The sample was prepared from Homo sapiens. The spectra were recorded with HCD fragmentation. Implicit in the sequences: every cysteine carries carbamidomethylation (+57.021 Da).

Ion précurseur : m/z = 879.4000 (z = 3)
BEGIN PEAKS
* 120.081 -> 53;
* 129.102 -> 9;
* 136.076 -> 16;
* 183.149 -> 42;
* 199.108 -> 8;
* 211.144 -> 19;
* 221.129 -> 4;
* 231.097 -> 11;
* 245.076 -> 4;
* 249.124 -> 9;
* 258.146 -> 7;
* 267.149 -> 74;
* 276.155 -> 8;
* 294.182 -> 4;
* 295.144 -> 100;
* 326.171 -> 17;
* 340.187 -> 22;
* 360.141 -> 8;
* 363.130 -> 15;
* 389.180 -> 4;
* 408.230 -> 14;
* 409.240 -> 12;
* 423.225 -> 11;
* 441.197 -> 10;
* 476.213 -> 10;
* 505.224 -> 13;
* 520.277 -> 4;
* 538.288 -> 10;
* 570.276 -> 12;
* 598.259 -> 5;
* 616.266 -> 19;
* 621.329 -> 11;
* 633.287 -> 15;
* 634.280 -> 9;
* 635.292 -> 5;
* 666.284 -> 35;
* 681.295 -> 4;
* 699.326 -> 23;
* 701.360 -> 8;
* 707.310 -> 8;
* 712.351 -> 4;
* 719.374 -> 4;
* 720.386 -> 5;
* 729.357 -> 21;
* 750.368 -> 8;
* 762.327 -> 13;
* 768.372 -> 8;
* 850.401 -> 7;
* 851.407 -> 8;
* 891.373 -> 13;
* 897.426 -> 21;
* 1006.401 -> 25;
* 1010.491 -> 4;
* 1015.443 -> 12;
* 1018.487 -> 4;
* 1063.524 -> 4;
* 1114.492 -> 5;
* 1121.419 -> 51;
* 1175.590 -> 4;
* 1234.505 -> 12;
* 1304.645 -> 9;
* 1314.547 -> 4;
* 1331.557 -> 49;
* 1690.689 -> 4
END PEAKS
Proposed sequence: FFIPTPLETEEPIDDEEQDDEK - highly likely, 90%
Modified residues: none | Calculated monoisotopic mass: 2635.1701 Da | Share of listed intensity explained: 41% | Bonds covered: 5 of 21 | Source protein: Uronyl 2-sulfotransferase (UST, Q9Y2C2) | Organism: Homo sapiens | Neutral mass: 2635.178 Da | Order not shown by the fragments: P4-E10, P12-D20, E21-K22
Assigned peaks: 276.155 [y(2)], 295.144 [b(2)], 408.230 [b(3)], 1175.590 [b(10)], 1304.645 [b(11)], 129.102 [y(1)-H2O], 258.146 [y(2)-H2O], 616.266 [y(5)-H2O], 1314.547 [y(11)-H2O], 267.149 [a(2)], 326.171 [internal-PID], 340.187 [internal-PLE], 360.141 [internal-ETE], 441.197 [internal-PIDD], 538.288 [internal-PTPLE], 570.276 [internal-PLETE], 699.326 [internal-PLETEE], 120.081 [immonium F]